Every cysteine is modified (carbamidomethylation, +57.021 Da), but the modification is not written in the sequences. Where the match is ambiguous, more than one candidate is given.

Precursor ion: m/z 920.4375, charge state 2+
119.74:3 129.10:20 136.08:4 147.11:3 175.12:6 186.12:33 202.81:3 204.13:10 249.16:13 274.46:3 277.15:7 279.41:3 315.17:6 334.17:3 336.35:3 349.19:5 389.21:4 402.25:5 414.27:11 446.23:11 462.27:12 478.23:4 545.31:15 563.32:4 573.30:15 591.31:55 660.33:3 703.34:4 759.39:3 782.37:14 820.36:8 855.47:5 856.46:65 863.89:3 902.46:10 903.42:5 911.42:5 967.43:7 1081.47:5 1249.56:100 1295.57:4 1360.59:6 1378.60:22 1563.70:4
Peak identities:
| m/z | ion |
|---|---|
| 1249.56 | y13 |
| 591.31 | b5 |
| 186.12 | y2-18 |
| 1378.60 | y14 |
| 129.10 | y1-18 |
| 545.31 | y7 |
| 573.30 | b5-18 |
| 782.37 | y16^2 |
| 249.16 | a2 |
| 462.27 | b4 |
| 446.23 | y6 |
| 204.13 | y2 |
| 820.36 | y9 |
| 967.43 | y10 |
| 277.15 | b2 |
| 1360.59 | y14-18 |
| 315.17 | y4-17 |
| 1081.47 | y11 |
| 911.42 | prec-18^2 |
| 349.19 | int YGK |
| 136.08 | immonium Y |
| 1295.57 | b11 |
| 478.23 | int YGKE |
| 1563.70 | y16 |
| 563.32 | a5 |
| 389.21 | y5 |
| 863.89 | y17^2 |
| 660.33 | y8 |
| 147.11 | y1 |
| 759.39 | b7 |
| 334.17 | b3 |
Proposed peptide: LYGKEPANFCDVGGGAGK
Estimated probability: 99%
Could also be: none found
Mods: only the fixed ones
Formula: C80H122N22O26S
Error: -0.9 ppm
Intensity explained: 77%
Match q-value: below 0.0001
Measured neutral mass: 1838.860 Da

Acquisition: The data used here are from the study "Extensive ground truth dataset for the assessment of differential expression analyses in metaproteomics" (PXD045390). Proteolytic enzyme: trypsin. The instrument in this experiment was Orbitrap Exploris 480; ions were fragmented by HCD.